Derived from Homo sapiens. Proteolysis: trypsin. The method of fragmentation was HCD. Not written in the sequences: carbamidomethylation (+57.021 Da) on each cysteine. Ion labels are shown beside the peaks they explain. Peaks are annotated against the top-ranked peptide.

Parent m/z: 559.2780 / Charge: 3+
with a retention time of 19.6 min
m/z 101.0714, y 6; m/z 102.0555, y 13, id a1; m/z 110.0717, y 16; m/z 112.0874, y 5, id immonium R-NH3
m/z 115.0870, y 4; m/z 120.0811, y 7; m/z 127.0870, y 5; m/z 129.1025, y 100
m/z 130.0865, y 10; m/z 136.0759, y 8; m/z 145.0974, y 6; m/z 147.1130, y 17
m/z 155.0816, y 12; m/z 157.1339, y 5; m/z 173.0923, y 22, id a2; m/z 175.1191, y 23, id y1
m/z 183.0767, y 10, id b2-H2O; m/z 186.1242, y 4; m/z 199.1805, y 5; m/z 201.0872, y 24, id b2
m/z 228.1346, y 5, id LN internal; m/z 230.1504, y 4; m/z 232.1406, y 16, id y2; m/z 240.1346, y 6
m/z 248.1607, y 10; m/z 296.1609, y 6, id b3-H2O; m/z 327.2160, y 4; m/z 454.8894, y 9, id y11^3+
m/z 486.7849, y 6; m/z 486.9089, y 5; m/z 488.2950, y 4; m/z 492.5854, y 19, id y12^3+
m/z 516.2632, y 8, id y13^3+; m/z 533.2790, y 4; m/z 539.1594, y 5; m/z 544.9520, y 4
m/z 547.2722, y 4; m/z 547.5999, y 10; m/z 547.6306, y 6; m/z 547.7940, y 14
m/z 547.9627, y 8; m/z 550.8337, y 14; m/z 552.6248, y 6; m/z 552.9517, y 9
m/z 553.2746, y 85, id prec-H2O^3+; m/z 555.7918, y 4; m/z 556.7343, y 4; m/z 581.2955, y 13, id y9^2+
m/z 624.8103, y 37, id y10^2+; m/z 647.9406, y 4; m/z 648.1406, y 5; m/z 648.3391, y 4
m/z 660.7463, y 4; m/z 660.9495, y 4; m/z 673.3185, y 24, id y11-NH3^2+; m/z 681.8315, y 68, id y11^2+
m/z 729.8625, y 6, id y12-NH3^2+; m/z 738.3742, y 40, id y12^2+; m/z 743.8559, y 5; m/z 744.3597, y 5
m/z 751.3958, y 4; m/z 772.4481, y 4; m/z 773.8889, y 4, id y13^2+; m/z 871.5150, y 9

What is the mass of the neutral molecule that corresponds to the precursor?
The value is 1674.812 Da, the product of (m/z − 1.00728) and 3.

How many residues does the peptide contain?
Residues: 14.

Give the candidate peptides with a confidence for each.
EALNSCNKREIEGR
Estimated probability: 0.99